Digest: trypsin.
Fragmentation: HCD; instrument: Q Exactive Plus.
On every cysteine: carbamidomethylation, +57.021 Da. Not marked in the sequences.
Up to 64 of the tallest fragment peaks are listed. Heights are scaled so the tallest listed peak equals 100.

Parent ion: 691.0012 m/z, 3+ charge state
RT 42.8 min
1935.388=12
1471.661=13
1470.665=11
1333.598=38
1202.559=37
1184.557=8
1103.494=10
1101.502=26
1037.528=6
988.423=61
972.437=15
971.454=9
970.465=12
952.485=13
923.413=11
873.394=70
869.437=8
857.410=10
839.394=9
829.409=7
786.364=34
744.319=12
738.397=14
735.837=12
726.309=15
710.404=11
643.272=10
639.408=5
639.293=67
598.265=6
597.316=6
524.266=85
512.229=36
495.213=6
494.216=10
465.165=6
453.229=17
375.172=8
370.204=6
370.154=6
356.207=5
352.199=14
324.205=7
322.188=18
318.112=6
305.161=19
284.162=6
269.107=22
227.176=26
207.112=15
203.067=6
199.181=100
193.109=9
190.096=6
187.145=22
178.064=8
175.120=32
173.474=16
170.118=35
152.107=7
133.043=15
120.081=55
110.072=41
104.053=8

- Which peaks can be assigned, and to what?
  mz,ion
175.120,y1
322.188,y2
453.229,y3
524.266,y4
639.293,y5
786.364,y6
873.394,y7
988.423,y8
1101.502,y9
1202.559,y10
1333.598,y11
1470.665,y12
735.837,y12^2+
227.176,b2
738.397,b5
869.437,b6
305.161,y2-NH3
1184.557,y10-H2O
952.485,b7-H2O
199.181,a2
710.404,a5
203.067,internal DS
269.107,internal HM
318.112,internal DAM
324.205,internal K(+86.04)H-CO
352.199,internal K(+86.04)H
370.154,internal HMT
375.172,internal CK(+86.04)
465.165,internal DSFD
512.229,internal CK(+86.04)H
643.272,internal CK(+86.04)HM
104.053,immonium M
110.072,immonium H
120.081,immonium F
133.043,immonium C(cam)
1471.661,y12 M+1

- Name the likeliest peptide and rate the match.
  LLCK(+86.04)HMTLDSFDAMFR, 90%

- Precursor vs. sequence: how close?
  Using the theoretical m/z of 690.9985, one obtains an error of +3.9 ppm.

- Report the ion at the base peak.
  The ion observed at m/z 199.181 is a2. It represents the first 2 residues (LL), charge 1+, minus CO.

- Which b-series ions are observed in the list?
  b2, b5 and b6.

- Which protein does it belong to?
  Cytoplasmic FMR1-interacting protein 2 (Cyfip2, Q5SQX6), residues 810 to 825.